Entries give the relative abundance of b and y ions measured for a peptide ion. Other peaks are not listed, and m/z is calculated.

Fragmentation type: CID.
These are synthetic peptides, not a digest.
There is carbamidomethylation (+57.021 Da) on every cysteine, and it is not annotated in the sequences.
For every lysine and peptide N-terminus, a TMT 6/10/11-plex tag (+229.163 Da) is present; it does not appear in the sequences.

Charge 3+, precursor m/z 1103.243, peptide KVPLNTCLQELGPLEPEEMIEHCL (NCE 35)
(429.191) 3 y3
(448.820) 2 b4^2
(505.842) 1 b5^2
(556.366) 2 b6^2
(558.234) 1 y4
(587.428) 6 b1
(636.381) 11 b7^2
(671.318) 4 y5
(686.497) 13 b2
(692.923) 13 b8^2
(748.842) 6 y12^2
(756.952) 37 b9^2
(777.352) 1 y13^2
(802.359) 4 y6
(821.474) 100 b10^2
(833.894) 2 y14^2
(878.016) 80 b11^2
(896.633) 4 b4
(898.416) 4 y15^2
(906.526) 77 b12^2
(931.401) 4 y7
(955.053) 3 b13^2
(1010.676) 5 b5
(1011.595) 23 b14^2
(1018.987) 1 y17^2
(1060.444) 3 y8
(1076.116) 38 b15^2
(1111.724) 2 b6
(1157.497) 45 y9
(1189.164) 3 b17^2
(1253.685) 5 b18^2
(1263.090) 1 y21^2
(1271.755) 3 b7
(1286.539) 9 y10
(1319.205) 4 b19^2
(1375.747) 7 b20^2
(1384.839) 5 b8
(1440.269) 8 b21^2
(1496.676) 29 y12
(1512.897) 3 b9
(1553.697) 32 y13
(1641.940) 4 b10
(1666.781) 8 y14
(1755.024) 6 b11
(1795.824) 2 y15
(1812.045) 6 b12

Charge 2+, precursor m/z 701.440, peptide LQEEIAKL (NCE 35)
(343.254) 23 b1
(471.313) 19 b2
(489.360) 23 y2
(560.397) 26 y3
(600.355) 25 b3
(635.892) 100 b7^2
(673.481) 26 y4
(729.398) 29 b4
(802.524) 22 y5
(842.482) 20 b5
(913.519) 18 b6
(931.566) 20 y6
(1059.625) 23 y7

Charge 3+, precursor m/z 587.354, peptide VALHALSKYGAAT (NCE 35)
(325.713) 96 b4^2
(361.232) 100 b5^2
(400.276) 7 b2
(417.774) 25 b6^2
(461.290) 21 b7^2
(463.761) 4 y7^2
(482.225) 32 y5
(513.360) 50 b3
(555.821) 11 y9^2
(624.351) 4 y10^2
(639.919) 79 b8^2
(650.419) 25 b4
(721.456) 21 b5
(749.961) 11 b10^2
(785.479) 14 b11^2
(820.998) 7 b12^2
(839.482) 11 y6
(921.572) 4 b7
(926.514) 32 y7
(1039.599) 14 y8
(1110.636) 7 y9

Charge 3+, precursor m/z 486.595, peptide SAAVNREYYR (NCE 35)
(175.119) 18 y1
(251.126) 1 y3^2
(317.202) 4 b1
(338.182) 12 y2
(388.239) 14 b2
(393.698) 6 y5^2
(414.748) 26 b6^2
(450.720) 11 y6^2
(459.276) 68 b3
(479.269) 21 b7^2
(500.254) 3 y7^2
(501.246) 34 y3
(535.773) 4 y8^2
(558.345) 30 b4
(560.801) 71 b8^2
(571.291) 11 y9^2
(630.288) 33 y4
(642.333) 100 b9^2
(672.388) 9 b5
(1120.595) 1 b8